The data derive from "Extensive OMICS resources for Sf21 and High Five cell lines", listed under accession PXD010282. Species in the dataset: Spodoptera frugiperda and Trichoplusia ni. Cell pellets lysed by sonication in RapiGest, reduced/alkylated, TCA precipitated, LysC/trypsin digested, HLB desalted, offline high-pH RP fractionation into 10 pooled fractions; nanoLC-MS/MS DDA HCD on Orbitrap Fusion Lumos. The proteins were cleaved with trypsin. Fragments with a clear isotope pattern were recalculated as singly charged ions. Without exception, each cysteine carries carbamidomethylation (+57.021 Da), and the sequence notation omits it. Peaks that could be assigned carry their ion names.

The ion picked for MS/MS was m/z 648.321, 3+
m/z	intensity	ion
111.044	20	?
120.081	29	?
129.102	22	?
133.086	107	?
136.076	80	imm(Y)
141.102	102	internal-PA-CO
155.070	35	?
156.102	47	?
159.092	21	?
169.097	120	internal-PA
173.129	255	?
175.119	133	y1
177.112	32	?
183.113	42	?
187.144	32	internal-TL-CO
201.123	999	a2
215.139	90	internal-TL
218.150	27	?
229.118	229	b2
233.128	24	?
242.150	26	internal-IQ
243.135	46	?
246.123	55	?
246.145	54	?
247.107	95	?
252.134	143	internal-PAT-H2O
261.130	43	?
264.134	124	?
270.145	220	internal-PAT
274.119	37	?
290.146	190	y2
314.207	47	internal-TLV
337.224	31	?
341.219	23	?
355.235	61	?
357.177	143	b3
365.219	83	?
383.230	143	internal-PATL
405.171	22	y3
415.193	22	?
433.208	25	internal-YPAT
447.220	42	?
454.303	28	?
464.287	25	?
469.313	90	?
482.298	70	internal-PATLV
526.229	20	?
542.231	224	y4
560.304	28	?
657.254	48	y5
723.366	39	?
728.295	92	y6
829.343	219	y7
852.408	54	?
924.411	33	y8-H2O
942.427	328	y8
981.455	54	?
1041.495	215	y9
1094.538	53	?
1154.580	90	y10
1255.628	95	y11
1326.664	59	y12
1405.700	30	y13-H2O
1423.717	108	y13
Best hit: DIQYPATLVLTADHDDR (confidence 0.99)
Cleavages seen: 15 of 16; Residues whose order the peaks leave open: D1-I2